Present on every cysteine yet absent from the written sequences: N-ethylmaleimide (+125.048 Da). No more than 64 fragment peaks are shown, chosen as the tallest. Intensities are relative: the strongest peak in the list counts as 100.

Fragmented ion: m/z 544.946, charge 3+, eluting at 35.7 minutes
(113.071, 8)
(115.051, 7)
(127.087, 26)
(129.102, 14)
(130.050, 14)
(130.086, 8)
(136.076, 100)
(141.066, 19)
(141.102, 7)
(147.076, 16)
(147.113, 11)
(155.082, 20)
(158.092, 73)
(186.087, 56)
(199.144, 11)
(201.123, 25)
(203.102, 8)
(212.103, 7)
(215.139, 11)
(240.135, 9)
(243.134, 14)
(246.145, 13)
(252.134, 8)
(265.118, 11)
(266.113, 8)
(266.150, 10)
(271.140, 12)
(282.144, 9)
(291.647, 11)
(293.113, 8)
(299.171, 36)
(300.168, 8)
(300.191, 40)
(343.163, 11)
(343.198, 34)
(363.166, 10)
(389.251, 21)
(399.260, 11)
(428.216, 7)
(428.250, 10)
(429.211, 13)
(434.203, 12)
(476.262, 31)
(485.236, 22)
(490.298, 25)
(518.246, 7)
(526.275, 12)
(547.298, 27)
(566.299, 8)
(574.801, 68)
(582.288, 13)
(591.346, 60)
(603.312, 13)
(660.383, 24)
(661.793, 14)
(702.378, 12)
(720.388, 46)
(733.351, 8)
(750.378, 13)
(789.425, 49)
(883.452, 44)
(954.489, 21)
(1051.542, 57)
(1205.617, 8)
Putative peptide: NALEGPPAYETTK[+114.0429]K 99%
Modifications: a diglycine remnant of ubiquitin on K13; Chemical formula: C71H113N19O25; Matched intensity: 66%; Bonds covered: 12 of 13; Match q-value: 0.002; Protein: Protein containing ALS2cr12 (ALS2CR12) signature (ddn-1, Q95Q93); Location: 380-393; Species: Caenorhabditis elegans; Neutral mass: 1631.816 Da
Peak annotations:
imm(Y)	136.076
a2	158.092
y9 2+	574.801
y4	591.346
y8	1051.542
b2	186.087
y5	720.388
y6	883.452
b3	299.171
int GP-CO	127.087
y3	490.298
b5	485.236
y2	389.251
y7	954.489
int GP	155.082
y1-H2O	129.102
int LE	243.134
y10 2+	603.312
b8	750.378
b6	582.288
int PPAY	429.211
y5-H2O	702.378
y8 2+	526.275
int YE-CO	265.118
int LE-CO	215.139
y1	147.113
int PPA	266.150
b3-NH3	282.144
int YE	293.113
y1-NH3	130.086
int TT	203.102
b8-NH3	733.351
int GPP	252.134
y10	1205.617
b4	428.216

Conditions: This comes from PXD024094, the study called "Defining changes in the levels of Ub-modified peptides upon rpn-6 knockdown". organism=Caenorhabditis elegans. Study of how proteasome loss changes ubiquitinated peptides in young adult Caenorhabditis elegans. Day-5 adult worms were fed control vector RNAi or rpn-6 RNAi, and diGly-modified peptides were enriched and quantified label-free. Protein cleavage by trypsin. Instrument: Q Exactive HF, HCD.